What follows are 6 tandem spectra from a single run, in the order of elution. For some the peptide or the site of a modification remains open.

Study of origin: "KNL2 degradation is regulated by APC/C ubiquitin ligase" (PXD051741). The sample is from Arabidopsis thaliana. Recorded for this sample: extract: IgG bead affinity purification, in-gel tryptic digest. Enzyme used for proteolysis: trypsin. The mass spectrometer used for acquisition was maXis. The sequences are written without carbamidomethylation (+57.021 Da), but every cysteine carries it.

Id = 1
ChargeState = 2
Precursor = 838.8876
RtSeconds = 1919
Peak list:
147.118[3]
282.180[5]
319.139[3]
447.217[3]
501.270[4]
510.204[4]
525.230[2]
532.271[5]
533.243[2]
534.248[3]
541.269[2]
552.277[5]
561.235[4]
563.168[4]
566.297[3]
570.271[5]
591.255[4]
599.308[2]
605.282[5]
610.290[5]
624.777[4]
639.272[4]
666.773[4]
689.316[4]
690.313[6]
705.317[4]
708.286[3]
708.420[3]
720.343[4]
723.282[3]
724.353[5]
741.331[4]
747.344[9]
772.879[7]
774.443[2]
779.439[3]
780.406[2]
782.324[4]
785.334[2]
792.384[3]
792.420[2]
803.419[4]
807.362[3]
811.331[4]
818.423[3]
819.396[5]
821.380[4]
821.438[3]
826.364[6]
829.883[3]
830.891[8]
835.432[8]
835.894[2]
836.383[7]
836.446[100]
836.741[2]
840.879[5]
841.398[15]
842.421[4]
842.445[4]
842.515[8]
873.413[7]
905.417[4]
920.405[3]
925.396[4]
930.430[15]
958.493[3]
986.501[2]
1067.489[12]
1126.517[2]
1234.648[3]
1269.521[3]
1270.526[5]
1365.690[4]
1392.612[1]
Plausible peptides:
- [-17.0265]-QGIEQAHGTGYGGSGFK (0.90)
Mods: cyclisation to pyroglutamate on the N-terminus
Assigned peaks:
y10: 930.430
y11: 1067.489
b7: 747.344
y9: 873.413
y6: 552.277
b6: 610.290
y14-H2O^2+: 689.316
b9: 905.417
prec-H2O^2+: 829.883
y11^2+: 534.248

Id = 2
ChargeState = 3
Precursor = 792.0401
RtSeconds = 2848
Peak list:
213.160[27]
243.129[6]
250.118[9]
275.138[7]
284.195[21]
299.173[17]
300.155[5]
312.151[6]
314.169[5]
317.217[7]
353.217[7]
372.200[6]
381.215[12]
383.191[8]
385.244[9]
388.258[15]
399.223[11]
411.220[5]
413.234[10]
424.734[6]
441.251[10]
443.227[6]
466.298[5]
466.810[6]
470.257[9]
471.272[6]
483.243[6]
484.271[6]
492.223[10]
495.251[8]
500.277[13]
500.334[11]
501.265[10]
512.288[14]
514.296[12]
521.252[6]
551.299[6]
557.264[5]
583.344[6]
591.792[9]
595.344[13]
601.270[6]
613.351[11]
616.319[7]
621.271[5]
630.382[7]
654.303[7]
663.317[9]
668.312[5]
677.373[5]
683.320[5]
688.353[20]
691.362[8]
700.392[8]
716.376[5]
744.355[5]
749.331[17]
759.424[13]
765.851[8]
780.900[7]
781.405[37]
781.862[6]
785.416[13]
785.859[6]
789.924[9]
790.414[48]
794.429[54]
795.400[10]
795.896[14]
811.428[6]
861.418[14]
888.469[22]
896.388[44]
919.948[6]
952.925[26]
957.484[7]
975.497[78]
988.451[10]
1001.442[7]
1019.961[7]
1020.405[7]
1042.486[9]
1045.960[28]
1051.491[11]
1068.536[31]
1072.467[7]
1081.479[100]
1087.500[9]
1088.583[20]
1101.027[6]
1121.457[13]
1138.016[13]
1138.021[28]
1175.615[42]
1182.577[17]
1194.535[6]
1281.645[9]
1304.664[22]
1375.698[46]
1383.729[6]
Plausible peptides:
- VLADAIFDSHEDQAIQESEEK (0.90)
Mods: none
Assigned peaks:
y19^2+: 1081.479
y15^2+: 896.388
y18^2+: 1045.960
y20^2+: 1138.021
b2: 213.160
y16^2+: 952.925
b3: 284.195
y6: 749.331
b4-H2O: 381.215
b4: 399.223
y17^2+: 988.451
y4: 492.223
b5: 470.257
y19-H2O^2+: 1072.467
b6: 583.344
internal LAD: 300.155
y5: 621.271

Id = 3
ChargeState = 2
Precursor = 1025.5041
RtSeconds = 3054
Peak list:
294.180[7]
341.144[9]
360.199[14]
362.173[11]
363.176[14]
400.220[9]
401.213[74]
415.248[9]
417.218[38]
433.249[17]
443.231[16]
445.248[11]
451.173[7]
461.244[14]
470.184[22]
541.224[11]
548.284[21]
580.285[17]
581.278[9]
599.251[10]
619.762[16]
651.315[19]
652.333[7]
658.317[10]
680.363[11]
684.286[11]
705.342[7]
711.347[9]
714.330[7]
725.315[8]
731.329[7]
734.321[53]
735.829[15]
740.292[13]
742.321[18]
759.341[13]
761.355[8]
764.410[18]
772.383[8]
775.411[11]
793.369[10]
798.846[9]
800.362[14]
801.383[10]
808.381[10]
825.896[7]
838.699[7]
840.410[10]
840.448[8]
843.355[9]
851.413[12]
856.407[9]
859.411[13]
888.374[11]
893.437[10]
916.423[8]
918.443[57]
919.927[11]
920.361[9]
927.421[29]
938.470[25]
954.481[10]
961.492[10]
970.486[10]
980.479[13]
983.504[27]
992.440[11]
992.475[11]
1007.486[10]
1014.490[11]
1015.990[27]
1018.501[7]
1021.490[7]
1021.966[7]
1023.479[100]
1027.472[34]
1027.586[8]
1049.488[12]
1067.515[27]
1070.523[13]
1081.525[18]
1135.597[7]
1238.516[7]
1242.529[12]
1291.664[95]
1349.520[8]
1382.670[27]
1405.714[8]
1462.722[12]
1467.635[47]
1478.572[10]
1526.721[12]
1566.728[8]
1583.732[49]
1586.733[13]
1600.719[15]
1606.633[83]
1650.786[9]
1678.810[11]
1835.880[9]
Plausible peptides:
- TIGQGMGNPLTSELAYGANR (0.99)
Mods: none
Assigned peaks:
y12: 1291.664
y18^2+: 918.443
y4: 417.218
b14-NH3: 1382.670
y6: 651.315
y7: 764.410
y10: 1081.525
b8-NH3: 742.321
y5: 580.285
y3: 360.199
b8: 759.341
y9: 980.479
b11: 1070.523
y14: 1462.722
y8: 893.437
b9: 856.407
y16: 1650.786
b4: 400.220
y18: 1835.880
y13: 1405.714
y16^2+: 825.896

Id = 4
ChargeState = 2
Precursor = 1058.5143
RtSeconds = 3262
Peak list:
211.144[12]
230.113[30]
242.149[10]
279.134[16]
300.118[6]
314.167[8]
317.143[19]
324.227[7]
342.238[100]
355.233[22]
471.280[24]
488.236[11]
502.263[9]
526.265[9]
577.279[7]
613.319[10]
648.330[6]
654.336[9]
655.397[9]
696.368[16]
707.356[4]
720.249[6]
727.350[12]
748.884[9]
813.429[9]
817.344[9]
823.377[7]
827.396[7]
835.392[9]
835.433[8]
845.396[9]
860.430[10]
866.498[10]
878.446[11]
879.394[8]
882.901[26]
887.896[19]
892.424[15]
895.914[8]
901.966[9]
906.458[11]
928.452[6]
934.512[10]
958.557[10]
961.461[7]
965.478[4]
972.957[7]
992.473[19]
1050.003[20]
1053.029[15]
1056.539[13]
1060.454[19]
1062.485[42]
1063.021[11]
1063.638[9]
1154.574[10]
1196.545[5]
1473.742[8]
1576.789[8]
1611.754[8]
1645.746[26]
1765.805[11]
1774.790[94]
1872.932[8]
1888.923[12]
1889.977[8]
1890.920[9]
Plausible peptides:
- RIESGQESANEMELAEPLL (0.60)
- anything else (0.40)
Assigned peaks:
y3: 342.238
b16: 1774.790
b15: 1645.746
y4: 471.280
prec-NH3^2+: 1050.003
b16^2+: 887.896
b5-NH3: 526.265
y6: 655.397
y3-H2O: 324.227
b15^2+: 823.377

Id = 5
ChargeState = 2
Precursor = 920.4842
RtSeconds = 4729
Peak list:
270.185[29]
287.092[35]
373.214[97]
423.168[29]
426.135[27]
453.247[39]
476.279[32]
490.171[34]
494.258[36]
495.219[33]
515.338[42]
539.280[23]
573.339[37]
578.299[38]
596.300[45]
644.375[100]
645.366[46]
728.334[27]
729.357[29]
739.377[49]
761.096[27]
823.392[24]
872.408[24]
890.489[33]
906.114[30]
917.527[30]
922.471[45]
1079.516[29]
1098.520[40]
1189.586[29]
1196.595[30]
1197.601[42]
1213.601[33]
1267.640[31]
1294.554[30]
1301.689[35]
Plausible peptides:
- [-17.0265]-QLLNSGMEQLVATVTPR (0.90)
Mods: cyclisation to pyroglutamate on the N-terminus
Assigned peaks:
y6: 644.375
y3: 373.214
b6: 596.300
b11 iso1: 1197.601
b6-H2O: 578.299
y5: 573.339
y12: 1301.689
b12: 1267.640
b11: 1196.595
b10-H2O: 1079.516
b5: 539.280

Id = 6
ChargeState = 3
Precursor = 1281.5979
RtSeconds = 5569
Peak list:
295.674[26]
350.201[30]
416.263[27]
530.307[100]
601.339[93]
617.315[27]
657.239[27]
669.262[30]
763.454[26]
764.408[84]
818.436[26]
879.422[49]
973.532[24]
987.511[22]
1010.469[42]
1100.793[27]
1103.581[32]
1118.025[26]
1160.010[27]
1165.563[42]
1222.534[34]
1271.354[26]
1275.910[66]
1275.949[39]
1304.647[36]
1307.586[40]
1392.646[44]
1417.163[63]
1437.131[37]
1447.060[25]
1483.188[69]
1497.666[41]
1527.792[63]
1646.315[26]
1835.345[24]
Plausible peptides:
- YVAPAVQIMQGAAQVCAQMDTLDEELMDYANQLR (0.90)
Mods: only the fixed ones
Assigned peaks:
y4: 530.307
b6: 601.339
y6: 764.408
prec-NH3^3+: 1275.910
b15: 1527.792
y7: 879.422
y8: 1010.469
y22^2+: 1307.586
y3: 416.263
b9: 973.532